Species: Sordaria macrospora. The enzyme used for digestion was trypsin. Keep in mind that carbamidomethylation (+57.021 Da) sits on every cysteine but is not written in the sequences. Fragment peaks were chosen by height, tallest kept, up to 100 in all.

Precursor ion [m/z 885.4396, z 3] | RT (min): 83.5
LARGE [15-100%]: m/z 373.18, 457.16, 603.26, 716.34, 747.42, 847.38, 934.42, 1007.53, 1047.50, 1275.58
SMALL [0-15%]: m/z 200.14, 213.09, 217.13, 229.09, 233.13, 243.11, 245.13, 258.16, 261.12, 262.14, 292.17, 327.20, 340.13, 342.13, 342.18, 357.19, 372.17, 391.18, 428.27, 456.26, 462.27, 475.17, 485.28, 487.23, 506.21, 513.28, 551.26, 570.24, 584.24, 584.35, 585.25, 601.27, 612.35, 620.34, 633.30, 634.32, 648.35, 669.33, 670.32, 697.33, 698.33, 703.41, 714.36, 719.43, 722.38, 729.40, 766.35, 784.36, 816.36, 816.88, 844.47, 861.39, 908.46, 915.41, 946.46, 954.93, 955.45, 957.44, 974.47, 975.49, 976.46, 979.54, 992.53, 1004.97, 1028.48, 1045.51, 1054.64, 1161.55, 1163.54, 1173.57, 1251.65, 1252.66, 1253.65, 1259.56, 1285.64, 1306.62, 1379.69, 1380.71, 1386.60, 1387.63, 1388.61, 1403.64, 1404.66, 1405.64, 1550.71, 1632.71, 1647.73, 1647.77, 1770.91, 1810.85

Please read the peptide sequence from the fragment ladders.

The precursor ion at m/z 885.4396 carries charge 3+, so its neutral mass is 2653.297 Da.

From the C-terminus, the y series, with water plus one proton (19.018) as its origin:
y2 262.14: +243.12 = a mass that would fit D + K, or R + S
y3 391.18: +129.04 = E
y4 506.21: +115.03 = D
y5 603.26: +97.05 = P
y6 716.34: +113.08 = L/I
y7 847.38: +131.04 = M
y8 934.42: +87.04 = S
y9 1047.50: +113.08 = L/I
y10 1161.55: +114.05 = N
y11 1275.58: +114.03 = N
y12 1403.64: +128.06 = Q
y13 1550.71: +147.07 = F
y14 1647.77: +97.06 = P
y15 1810.85: +163.08 = Y
Step from the final y ion to the whole peptide (MH+): 843.45 = an open gap

For the b series, read from the N-terminus and start from a proton (1.007):
b2 292.17: +291.16 = a mass that would fit K + Y
b4 462.27: +170.10 = a mass that would fit A + V, or G + L/I
b5 648.35: +186.08 = W
b6 747.42: +99.07 = V
b7 844.47: +97.05 = P
b8 1007.53: +163.06 = Y
b10 1251.65: +244.12 = a mass that would fit F + P, or L/I + M

So far the sequence reads (291.16 Da)(170.10 Da)WVPYPFQNNLSMLPDE(243.12 Da), with masses in place of the unread parts. Any L could be I.

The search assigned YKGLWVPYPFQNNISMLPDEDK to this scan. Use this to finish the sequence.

291.16 Da is YK, whose residues add up to 291.158.
170.10 Da is GL, whose residues add up to 170.106.
243.12 Da is DK, whose residues add up to 243.122.
Peptide mass: 2653.289 Da (calculated).

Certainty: almost certain
Ions assigned:
213.09: int. PD
217.13: int. PF-CO
229.09: int. NN
233.13: int. PY-CO
243.11: int. QN
245.13: int. PF
261.12: int. PY
262.14: y2
292.17: b2
342.13: int. PDE
342.18: int. NNI
357.19: int. GLW
391.18: y3
456.26: int. GLWV
457.16: int. PDED
462.27: b4
487.23: int. PFQN
506.21: y4
585.25: y5-H2O
601.27: int. PFQNN
603.26: y5
648.35: b5
698.33: y6-H2O
714.36: int. PFQNNI
716.34: y6
719.43: a6
729.40: b6-H2O
747.42: b6
844.47: b7
847.38: y7
934.42: y8
979.54: a8
1007.53: b8
1047.50: y9
1161.55: y10
1173.57: y20-NH3^2
1251.65: b10
1275.58: y11
1403.64: y12
1550.71: y13
1647.77: y14
1810.85: y15